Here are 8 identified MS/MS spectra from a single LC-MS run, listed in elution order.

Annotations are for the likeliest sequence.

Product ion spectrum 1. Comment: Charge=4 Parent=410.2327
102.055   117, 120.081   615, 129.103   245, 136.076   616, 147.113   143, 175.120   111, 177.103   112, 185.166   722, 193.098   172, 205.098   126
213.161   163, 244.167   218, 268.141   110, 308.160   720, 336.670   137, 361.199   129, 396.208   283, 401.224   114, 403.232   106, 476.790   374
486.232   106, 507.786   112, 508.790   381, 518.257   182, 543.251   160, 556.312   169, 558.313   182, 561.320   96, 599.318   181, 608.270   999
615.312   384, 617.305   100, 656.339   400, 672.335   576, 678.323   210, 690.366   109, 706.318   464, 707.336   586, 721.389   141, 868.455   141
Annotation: y1 +K at 147.113; y2 +P at 244.167; y9²⁺ at 507.786; y10²⁺ +P at 556.312; y1-H2O at 129.103; b2-NH3 at 268.141; imm. E at 102.055
Candidates, best first:
1. QRLEPSLRDEVAPK [strong]
PTMs: none | Molecular formula: C70H120N22O23 | Calculated monoisotopic mass: 1636.8897 Da | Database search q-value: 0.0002 | Residues whose order the peaks leave open: Q1-E4, S6-A12
Another precursor seems to contribute: FGPDEVR/2 at m/z 410.21, with y1 at 175.120; b2 at 205.098; y3 at 403.232; y4 at 518.257; y5 at 615.312; y6 at 672.335

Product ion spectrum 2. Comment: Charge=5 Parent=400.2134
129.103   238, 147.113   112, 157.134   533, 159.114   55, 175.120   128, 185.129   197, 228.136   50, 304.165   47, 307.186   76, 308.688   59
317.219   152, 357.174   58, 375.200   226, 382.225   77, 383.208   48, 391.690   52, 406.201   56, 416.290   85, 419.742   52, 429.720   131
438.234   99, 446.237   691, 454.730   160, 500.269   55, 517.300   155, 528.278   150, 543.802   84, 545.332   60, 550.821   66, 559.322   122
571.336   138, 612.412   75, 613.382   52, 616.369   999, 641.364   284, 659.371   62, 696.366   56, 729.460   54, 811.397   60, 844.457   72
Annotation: y1 +K at 147.113; y5 at 696.366; y6 +D at 811.397; y6²⁺ at 406.201; y7²⁺ +P at 454.730; b7²⁺ at 438.234; y1-H2O at 129.103; b7-NH3²⁺ at 429.720
Candidates, best first:
1. KHLMLHDLTPDTYREK [strong]
PTMs: none | Molecular formula: C88H141N25O26S | Calculated monoisotopic mass: 1996.0200 Da | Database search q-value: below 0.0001 | Residues whose order the peaks leave open: K1-D7, L8-T9, T12-E15
Another precursor seems to contribute: INKGDILAAER/3 at m/z 400.57, with y1 at 175.120; b2 at 228.136; y2 at 304.165; y3 at 375.200; y4 at 446.237; b5 at 528.278; y5 at 559.322; b6 at 641.364; y8 at 844.457

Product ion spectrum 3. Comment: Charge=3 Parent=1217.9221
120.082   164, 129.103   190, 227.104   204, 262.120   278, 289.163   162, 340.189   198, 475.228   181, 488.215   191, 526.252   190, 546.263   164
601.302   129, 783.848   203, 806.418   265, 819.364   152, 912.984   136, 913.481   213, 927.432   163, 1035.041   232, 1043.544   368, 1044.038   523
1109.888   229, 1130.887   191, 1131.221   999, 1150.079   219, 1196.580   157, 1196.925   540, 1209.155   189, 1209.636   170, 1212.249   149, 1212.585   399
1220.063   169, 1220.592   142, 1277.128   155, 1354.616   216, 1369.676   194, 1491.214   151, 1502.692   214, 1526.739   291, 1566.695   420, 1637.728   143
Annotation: y2 +NR at 289.163; y4 +GE at 475.228; y5 +A at 546.263; y7 +FL at 806.418; y12 at 1354.616; y14 +PD at 1566.695; y14²⁺ at 783.848; y15 +A at 1637.728; y15²⁺ at 819.364; y31³⁺ at 1130.887; b2 +FN at 262.120; b4 +PE at 488.215; b5 +L at 601.302; b19²⁺ at 1043.544; y14-CH4SO at 1502.692; b11-H2O at 1196.580; prec-NH3³⁺ at 1212.249; internal PEL at 340.189; internal PELAD at 526.252; imm. F at 120.082; b19²⁺+i at 1044.038; prec-NH3³⁺+i at 1212.585
Candidates, best first:
1. FNPELADQGKNPFVLESKAPDGTM(+15.99)QDFLAGENR [strong]
PTMs: oxidation on M24 | Molecular formula: C159H243N43O54S | Calculated monoisotopic mass: 3650.7311 Da | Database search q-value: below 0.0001 | Residues whose order the peaks leave open: F1-N2, P3-E4, A6-K18, P20-D21, G22-D26, F27-L28, G30-E31, N32-R33

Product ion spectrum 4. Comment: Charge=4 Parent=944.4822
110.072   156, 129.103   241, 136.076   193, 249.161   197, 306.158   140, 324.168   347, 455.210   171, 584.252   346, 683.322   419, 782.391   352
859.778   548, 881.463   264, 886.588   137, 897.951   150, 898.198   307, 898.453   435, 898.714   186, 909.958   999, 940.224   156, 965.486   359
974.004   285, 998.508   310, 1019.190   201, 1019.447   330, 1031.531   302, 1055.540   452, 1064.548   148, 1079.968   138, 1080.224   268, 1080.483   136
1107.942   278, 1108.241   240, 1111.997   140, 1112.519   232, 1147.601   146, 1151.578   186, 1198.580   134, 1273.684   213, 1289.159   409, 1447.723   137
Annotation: y17²⁺ at 909.958; y18²⁺ +K at 974.004; y19²⁺ +Y at 1055.540; y21²⁺ +AL at 1147.601; y24²⁺ +PAD at 1289.159; y24³⁺ at 859.778; y27²⁺ +TTD at 1447.723; y27³⁺ at 965.486; y28³⁺ +V at 998.508; y29³⁺ +V at 1031.531; y30³⁺ +V at 1064.548; y33⁴⁺ +HME at 897.951; b3 +VSH at 324.168; b4 +M at 455.210; b5 +E at 584.252; b6 +V at 683.322; b7 +V at 782.391; b8 +V at 881.463; b11 +TTD at 1198.580; b3-H2O at 306.158; prec-NH3⁴⁺ at 940.224; imm. H at 110.072; imm. Y at 136.076; y33⁴⁺+i at 898.198; y33⁴⁺+2i at 898.453
Candidates, best first:
1. VSHMEVVVTTDPADALYKPSANVLMESVGQSMGRR [strong]
PTMs: none | Molecular formula: C160H264N46O53S3 | Calculated monoisotopic mass: 3773.8539 Da | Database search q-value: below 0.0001 | Residues whose order the peaks leave open: V1-S2, T9-D11, P12-D14, A15-L16, P19-R35

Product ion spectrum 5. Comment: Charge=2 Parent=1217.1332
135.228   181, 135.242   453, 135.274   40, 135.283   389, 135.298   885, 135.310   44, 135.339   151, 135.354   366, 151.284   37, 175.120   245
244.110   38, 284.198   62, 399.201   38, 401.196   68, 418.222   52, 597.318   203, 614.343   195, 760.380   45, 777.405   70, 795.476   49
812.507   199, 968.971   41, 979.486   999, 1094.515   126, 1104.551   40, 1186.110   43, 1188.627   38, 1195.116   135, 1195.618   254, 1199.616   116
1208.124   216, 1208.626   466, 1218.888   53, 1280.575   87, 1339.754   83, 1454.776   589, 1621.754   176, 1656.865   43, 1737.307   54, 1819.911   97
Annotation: y1 +R at 175.120; y3 +GW at 418.222; y5 +PV at 614.343; y6 +Y at 777.405; y8 +AM at 979.486; y9 +D at 1094.515; y11 +GE at 1280.575; y14 +PMI at 1621.754; b3 +LLG at 284.198; b8 at 812.507; b13 at 1339.754; b14 +D at 1454.776; b16 +AM at 1656.865; b17 +Y at 1819.911; y3-NH3 at 401.196; y5-NH3 at 597.318; y6-NH3 at 760.380; b8-NH3 at 795.476; prec-H2O²⁺ at 1208.124; prec-NH3²⁺ at 1208.626; internal GW at 244.110
Candidates, best first:
1. LLGLTGTRPMIGEDAMYPVGWR [strong]
PTMs: none | Molecular formula: C109H173N29O30S2 | Calculated monoisotopic mass: 2432.2345 Da | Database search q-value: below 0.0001 | Residues whose order the peaks leave open: L1-G3, L4-R8, P9-I11, G12-E13, A15-M16, P18-V19, G20-W21

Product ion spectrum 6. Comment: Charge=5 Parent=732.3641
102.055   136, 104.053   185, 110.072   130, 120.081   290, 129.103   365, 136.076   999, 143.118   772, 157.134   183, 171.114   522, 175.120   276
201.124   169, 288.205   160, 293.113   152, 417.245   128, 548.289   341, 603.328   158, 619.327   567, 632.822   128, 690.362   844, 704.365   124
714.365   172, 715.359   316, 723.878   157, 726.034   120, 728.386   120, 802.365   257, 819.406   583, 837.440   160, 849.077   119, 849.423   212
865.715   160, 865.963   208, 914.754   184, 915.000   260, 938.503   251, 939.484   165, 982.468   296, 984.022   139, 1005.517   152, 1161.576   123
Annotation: y1 +R at 175.120; y2 +L at 288.205; y3 +E at 417.245; y4 +M at 548.289; y5 +A at 619.327; y6 +A at 690.362; y7 +E at 819.406; y8 +Y at 982.468; b2 +AV at 171.114; b22²⁺ at 1161.576; a2 at 143.118; internal SL at 201.124; internal YE at 293.113; imm. E at 102.055; imm. M at 104.053; imm. H at 110.072; imm. F at 120.081; imm. Y at 136.076
Candidates, best first:
1. AVEANIFHM(+15.99)GEEDLGKHGIGSLPGSLYEAAMELR [strong]
PTMs: oxidation on M9 | Molecular formula: C159H249N43O52S2 | Calculated monoisotopic mass: 3656.7603 Da | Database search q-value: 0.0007 | Residues whose order the peaks leave open: A1-V2, E3-L22, P23-L26

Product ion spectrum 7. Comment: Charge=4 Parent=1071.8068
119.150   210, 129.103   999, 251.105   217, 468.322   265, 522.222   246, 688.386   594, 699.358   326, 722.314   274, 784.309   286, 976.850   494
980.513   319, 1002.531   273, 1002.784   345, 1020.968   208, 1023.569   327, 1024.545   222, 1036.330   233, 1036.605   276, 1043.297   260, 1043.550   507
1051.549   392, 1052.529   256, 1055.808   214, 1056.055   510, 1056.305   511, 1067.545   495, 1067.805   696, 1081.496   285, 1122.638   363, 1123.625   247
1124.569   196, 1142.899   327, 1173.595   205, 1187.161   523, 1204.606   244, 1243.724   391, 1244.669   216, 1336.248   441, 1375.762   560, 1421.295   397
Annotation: y8 at 980.513; y9 +A at 1051.549; y12 +PVK at 1375.762; y12²⁺ at 688.386; y18²⁺ at 1023.569; y20²⁺ +VV at 1122.638; y21²⁺ +E at 1187.161; y22²⁺ +L at 1243.724; y24²⁺ +GQ at 1336.248; y26²⁺ +GI at 1421.295; b4 at 522.222; b6 +FD at 784.309; b12²⁺ at 722.314; b18²⁺ at 1020.968; a2 at 251.105; prec-CH4SO⁴⁺ at 1055.808; prec-NH3⁴⁺ at 1067.545; prec-CH4SO⁴⁺+i at 1056.055; prec-CH4SO⁴⁺+2i at 1056.305; prec-NH3⁴⁺+i at 1067.805
Candidates, best first:
1. DYKDFDM(+15.99)NGNKVGIGQLEVVDLSILEPVKAGLYEEITR [strong]
PTMs: oxidation on M7 | Molecular formula: C190H303N47O63S | Calculated monoisotopic mass: 4283.1672 Da | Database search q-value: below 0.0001 | Residues whose order the peaks leave open: D1-D4, F5-D6, M7-V12, G13-I14, G15-Q16, D21-E26, P27-K29, G31-R38

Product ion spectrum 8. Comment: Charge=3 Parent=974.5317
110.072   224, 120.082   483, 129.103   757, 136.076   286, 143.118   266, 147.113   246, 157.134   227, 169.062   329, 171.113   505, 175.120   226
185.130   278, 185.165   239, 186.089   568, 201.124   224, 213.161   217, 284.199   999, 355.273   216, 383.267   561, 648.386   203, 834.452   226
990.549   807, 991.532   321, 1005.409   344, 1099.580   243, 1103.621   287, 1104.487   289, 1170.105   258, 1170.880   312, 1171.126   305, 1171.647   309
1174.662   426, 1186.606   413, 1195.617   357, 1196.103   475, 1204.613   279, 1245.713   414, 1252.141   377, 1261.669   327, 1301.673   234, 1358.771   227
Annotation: y1 +R at 175.120; y5 at 648.386; y7 +AD at 834.452; y9 +GV at 990.549; y10 +I at 1103.621; y11 +A at 1174.662; y12 +A at 1245.713; y13 +I at 1358.771; b2 +AV at 171.113; b3 +L at 284.199; b4 +V at 383.267; y23-H2O²⁺ at 1204.613; b26-NH3²⁺ at 1301.673; a2 at 143.118; a4 at 355.273; internal IA-CO at 157.134; internal IA at 185.130; internal VL-CO at 185.165; internal SI at 201.124; internal VL at 213.161; imm. H at 110.072
Candidates, best first:
1. AVLVLGHMNPDTDSIIAAIGVADLMTKR [strong]
PTMs: none | Molecular formula: C127H217N35O39S2 | Calculated monoisotopic mass: 2920.5514 Da | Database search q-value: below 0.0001 | Residues whose order the peaks leave open: A1-V2, L5-I15, G20-V21, A22-D23, L24-K27

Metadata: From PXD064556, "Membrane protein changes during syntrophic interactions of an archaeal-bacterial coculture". Species listed for the study: Nitratidesulfovibrio vulgaris str. Hildenborough and Methanococcus maripaludis S2. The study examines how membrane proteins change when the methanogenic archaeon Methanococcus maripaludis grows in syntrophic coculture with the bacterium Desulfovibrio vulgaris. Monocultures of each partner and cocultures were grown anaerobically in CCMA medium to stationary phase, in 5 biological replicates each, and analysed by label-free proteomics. Recorded for this sample: material: whole cells; medium: CCMA medium, anaerobic, 37 °C; time: stationary phase. The protease used was trypsin. Acquisition details: instrument Orbitrap Exploris 480, fragmentation HCD.